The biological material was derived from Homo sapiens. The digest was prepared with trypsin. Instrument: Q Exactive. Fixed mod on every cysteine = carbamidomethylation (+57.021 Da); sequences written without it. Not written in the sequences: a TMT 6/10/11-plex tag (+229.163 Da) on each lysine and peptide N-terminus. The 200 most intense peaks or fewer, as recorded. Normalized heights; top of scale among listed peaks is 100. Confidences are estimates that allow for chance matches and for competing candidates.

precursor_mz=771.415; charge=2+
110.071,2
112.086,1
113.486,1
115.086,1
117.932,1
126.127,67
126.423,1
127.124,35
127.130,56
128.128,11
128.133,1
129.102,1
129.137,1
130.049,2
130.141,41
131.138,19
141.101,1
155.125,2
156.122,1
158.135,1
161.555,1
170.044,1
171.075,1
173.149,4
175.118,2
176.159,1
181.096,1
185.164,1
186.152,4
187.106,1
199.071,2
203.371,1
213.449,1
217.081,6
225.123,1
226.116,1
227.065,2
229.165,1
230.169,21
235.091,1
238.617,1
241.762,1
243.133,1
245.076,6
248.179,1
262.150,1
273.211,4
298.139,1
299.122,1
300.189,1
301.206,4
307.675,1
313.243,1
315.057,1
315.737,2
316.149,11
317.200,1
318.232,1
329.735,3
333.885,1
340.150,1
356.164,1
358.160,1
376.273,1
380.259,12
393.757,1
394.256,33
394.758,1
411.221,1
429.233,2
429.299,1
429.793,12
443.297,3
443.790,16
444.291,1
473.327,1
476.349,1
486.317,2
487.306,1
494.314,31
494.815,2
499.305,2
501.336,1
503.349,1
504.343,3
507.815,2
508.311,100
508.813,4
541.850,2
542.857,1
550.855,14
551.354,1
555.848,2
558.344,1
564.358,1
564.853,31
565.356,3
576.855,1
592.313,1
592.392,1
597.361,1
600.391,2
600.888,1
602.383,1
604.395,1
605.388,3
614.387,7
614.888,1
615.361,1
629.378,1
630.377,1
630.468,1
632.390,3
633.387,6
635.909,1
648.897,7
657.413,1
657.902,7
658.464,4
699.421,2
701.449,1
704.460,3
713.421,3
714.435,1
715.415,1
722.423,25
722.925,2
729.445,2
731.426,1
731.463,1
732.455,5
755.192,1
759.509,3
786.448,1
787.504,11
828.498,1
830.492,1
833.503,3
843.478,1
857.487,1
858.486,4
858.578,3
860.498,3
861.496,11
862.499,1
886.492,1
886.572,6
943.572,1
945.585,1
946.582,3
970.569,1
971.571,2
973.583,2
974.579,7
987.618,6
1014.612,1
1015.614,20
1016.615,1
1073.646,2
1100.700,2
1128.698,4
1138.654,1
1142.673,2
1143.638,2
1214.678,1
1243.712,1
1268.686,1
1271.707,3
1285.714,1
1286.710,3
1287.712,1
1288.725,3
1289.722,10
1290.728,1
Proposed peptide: AKEVELVS[Phospho]E (0.99)
PTMs: phosphorylation on S8 | Formula: C59[13C]8H115N12[15N]2O24P | Calculated mass: 1540.8155 Da | Intensity explained: 64% | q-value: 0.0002 | Source protein: H/ACA ribonucleoprotein complex subunit DKC1 (DKC1, O60832) | Residues: 506-514 | Taxon: Homo sapiens | Precursor neutral mass: 1540.815 Da | Order not fixed by the main ion series: S8-E9
Annotated peaks:
reporter ion: 126.127
reporter ion: 127.124
reporter ion: 127.130
reporter ion: 128.128
reporter ion: 128.133
reporter ion: 129.137
y1-18: 130.049
reporter ion: 130.141
reporter ion: 131.138
y2-98: 217.081
internal EL-18: 225.123
cleaved tag: 230.169
internal EL: 243.133
a1: 273.211
b1: 301.206
y2: 315.057
y3-98: 316.149
internal EVE-18: 340.150
internal EVE: 358.160
y4-98: 429.233
b4^2+: 443.790
b4^2+ M+1: 444.291
internal KE: 487.306
b5-18^2+: 499.305
b5^2+: 508.311
b5^2+ M+1: 508.813
b6-18^2+: 555.848
b6^2+: 564.853
b6^2+ M+1: 565.356
b7^2+: 614.387
b7^2+ M+1: 614.888
a2: 630.468
b8-98^2+: 648.897
b2: 658.464
internal KEVE: 715.415
precursor-98^2+: 722.423
precursor-98^2+ M+1: 722.925
a3: 759.509
b3: 787.504
a4: 858.578
b4: 886.572
a5: 987.618
b5: 1015.614
b5 M+1: 1016.615
a6: 1100.700
b6: 1128.698
y8-98: 1143.638